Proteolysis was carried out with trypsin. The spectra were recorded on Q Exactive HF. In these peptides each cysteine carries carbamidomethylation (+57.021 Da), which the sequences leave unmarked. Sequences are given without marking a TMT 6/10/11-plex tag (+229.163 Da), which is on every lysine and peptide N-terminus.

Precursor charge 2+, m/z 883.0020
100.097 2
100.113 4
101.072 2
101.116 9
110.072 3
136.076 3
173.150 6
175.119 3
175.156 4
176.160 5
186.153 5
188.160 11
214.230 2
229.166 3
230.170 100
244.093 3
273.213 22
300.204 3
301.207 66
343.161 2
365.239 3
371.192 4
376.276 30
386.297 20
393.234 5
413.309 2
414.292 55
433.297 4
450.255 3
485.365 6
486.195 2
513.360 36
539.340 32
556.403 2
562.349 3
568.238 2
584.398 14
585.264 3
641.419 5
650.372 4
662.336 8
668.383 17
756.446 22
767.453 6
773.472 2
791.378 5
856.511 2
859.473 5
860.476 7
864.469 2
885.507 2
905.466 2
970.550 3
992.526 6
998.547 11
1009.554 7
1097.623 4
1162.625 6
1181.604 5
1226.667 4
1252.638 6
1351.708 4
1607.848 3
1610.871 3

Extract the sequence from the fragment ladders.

The precursor sits at m/z 883.0020 with charge 2+, so the neutral mass is 1763.989 Da.

The y series is read from the C-terminus and starts from water plus a proton (19.018):
y1 376.276: +357.258 = K(+229.16)
y2 539.340: +163.064 = Y
y3 668.383: +129.043 = E
y4 767.453: +99.070 = V
y6 1009.554: +242.101 = a gap that fits N + Q (order open)
y8 1181.604: +172.050 = a gap that fits D + G (order open)
y9 1252.638: +71.034 = A
y10 1351.708: +99.070 = V
From the final y ion to the whole peptide (MH+): 413.29 = a gap that fits A + L/I, after taking off the terminal +229.16 (order open)

The b ladder begins at 1.007 (a proton) and is read from the N-terminus:
b1 301.207: +300.200 = A with the terminal +229.16
b2 414.292: +113.085 = L/I
b3 513.360: +99.068 = V
b4 584.398: +71.038 = A
b5 641.419: +57.021 = G
b6 756.446: +115.027 = D
b8 998.547: +242.101 = a gap that fits N + Q (order open)
b9 1097.623: +99.076 = V
b10 1226.667: +129.044 = E
From the last b ion to the whole peptide (MH+, less water): 520.32 = a gap that fits K(+229.16) + Y (order open)

Reading, N- to C-terminus: ALVAGD[gap 242.101]VEYK (unresolved stretches are given as masses). L is written for L/I.

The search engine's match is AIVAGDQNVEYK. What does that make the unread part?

242.101: QN, 242.102 by calculation
The peptide's calculated mass is 1763.982 Da.

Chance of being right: 99%
Annotation: 101.072 (imm Q); 136.076 (imm Y); 230.170 (cleaved tag); 244.093 (internal DQ); 273.213 (a1); 301.207 (b1); 343.161 (internal NVE); 376.276 (y1); 386.297 (a2); 414.292 (b2); 485.365 (a3); 513.360 (b3); 539.340 (y2); 556.403 (a4); 584.398 (b4); 641.419 (b5); 650.372 (y3-18); 668.383 (y3); 756.446 (b6); 767.453 (y4); 864.469 (y5-17); 970.550 (a8); 992.526 (y6-17); 998.547 (b8); 1009.554 (y6); 1097.623 (b9); 1181.604 (y8); 1226.667 (b10); 1252.638 (y9); 1351.708 (y10)